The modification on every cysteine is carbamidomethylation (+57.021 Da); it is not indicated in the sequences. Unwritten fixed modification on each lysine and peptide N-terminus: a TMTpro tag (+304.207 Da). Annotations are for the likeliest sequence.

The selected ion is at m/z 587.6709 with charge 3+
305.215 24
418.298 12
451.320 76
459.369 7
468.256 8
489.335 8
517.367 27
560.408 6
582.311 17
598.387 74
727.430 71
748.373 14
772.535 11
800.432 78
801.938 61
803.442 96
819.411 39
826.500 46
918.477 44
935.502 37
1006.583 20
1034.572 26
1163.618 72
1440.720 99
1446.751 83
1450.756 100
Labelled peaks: y1 = 451.32 | y2 = 598.39 | y3 = 727.43 | y4 = 826.50 | b6 = 935.50 | b6^2+ = 468.26 | b7 = 1034.57 | b8 = 1163.62 | b8^2+ = 582.31 | b4-NH3 = 748.37 | b5-NH3 = 819.41 | b6-NH3 = 918.48 | a7 = 1006.58 | tag ion = 305.22
Peptide call: SRGCAVVEFK (prob. 90%)
Modified residues: only the fixed ones
Chemical formula: C65[13C]14H131N17[15N]4O21S
Bond coverage: 4 of 9
Protein match: Heterogeneous nuclear ribonucleoprotein M (HNRNPM, P52272)
Position in protein: 111-120
Observed mass: 1759.991 Da

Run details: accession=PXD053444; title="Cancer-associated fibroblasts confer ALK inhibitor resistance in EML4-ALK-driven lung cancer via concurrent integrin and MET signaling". The sample derives from Homo sapiens. Sample conditions: run type: fraction series; extract: whole proteome (no phospho-enrichment); tmt channels: vehicle (DMSO) or ALK inhibitor (AL1), monoculture or coculture with fibroblasts, 4 replicates each; fraction: 17. The digesting enzyme was trypsin. Mass spectrometer used: Q Exactive.